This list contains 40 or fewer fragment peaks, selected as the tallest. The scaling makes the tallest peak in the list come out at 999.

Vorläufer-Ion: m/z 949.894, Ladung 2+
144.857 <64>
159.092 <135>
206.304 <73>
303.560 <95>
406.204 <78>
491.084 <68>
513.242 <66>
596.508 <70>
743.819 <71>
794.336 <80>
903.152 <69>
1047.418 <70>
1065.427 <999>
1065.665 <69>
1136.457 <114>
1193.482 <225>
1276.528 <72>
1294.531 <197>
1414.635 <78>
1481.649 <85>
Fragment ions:
ion	m/z
imm(W)	159.092
y4	406.204
y10-H2O	1047.418
y10	1065.427
y11	1136.457
y12	1193.482
y13-H2O	1276.528
y13	1294.531
Shortlist:
- WSTTETGAPC[Propionamide]GTDDSSGR [90%]
Matched intensity: 68% | Bond coverage: 5 of 17 | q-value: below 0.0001 | From protein: Gamma-glutamylaminecyclotransferase (GGACT, Q0VFX9) | Location: 8-25 | Taxon: Bos taurus | Order not shown by the fragments: W1-E5, P9-D14, S15-R18

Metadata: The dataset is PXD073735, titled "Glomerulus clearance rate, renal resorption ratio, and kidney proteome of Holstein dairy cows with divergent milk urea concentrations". Derived from Bos taurus. The sample: strain: German Holstein; material: kidney cortex and medulla; medium: total mixed ration, 15% crude protein. The protein sample was treated with trypsin for digestion. The instrument in this experiment was Q Exactive HF.